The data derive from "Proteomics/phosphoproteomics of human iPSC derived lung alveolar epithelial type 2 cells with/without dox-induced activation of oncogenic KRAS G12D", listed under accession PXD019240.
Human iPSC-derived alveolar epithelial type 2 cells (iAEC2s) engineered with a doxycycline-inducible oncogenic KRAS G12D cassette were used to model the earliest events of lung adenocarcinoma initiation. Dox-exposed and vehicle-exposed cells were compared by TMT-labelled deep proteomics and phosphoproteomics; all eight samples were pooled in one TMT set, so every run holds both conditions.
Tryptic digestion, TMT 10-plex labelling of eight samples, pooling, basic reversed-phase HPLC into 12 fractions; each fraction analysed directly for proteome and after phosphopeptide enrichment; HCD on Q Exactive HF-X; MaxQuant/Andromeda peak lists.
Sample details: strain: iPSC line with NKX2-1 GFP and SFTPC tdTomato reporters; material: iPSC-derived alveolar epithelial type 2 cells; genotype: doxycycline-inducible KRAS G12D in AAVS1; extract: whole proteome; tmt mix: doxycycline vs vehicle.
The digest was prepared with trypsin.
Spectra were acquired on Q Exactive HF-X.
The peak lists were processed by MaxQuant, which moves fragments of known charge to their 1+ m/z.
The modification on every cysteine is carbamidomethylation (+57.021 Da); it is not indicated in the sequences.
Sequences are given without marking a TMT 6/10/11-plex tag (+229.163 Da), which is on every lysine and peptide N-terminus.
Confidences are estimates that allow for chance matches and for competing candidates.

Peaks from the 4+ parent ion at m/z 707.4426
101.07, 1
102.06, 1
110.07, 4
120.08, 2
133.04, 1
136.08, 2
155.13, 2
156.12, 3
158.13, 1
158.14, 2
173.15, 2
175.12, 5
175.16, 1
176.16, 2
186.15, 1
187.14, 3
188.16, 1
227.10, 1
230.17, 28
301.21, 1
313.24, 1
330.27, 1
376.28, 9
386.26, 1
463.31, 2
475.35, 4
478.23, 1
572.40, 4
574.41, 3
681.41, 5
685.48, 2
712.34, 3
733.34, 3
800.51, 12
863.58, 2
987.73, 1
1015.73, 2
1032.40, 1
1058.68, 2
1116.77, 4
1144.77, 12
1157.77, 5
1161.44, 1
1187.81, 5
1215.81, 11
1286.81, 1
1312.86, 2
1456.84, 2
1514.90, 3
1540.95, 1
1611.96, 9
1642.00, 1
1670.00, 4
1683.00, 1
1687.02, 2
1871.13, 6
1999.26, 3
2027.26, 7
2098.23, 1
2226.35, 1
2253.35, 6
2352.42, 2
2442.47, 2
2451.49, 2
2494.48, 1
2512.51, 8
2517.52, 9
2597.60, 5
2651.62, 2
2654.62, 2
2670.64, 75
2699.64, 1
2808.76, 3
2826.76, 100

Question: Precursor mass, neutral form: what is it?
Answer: A neutral mass of 2825.741 Da follows from (m/z − 1.00728) × 4.

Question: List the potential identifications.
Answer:
1. AKKEAPPMEKPEVVK [near certain, 99%]

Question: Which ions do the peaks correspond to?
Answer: parent = 2826.76; whole tag = 230.17; y5 = 800.51; b4 = 1144.77; b5 = 1215.81; y10 = 1611.96; y1 = 376.28; b10 = 2027.26; b12 = 2253.35; a5 = 1187.81; y6 = 1157.77; y2 = 475.35; a4 = 1116.77; b9 = 1670.00; y9 = 1514.90; y3 = 574.41; a10 = 1999.26; b13 = 2352.42; b3 = 1015.73; b6 = 1312.86; b14 = 2451.49; y11 = 1683.00; b8 = 1540.95; imm(E) = 102.06; a3 = 987.73; b1 = 301.21; y7 = 1286.81; a9 = 1642.00

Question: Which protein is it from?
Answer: Small ribosomal subunit protein uS19 (RPS15, P62841), residues 63 to 77.

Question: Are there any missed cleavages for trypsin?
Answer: Missed cleavages: 2; C-terminal to K2 and K3.

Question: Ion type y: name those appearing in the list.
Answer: y1, y2, y3, y5, y6, y7, y9, y10 and y11.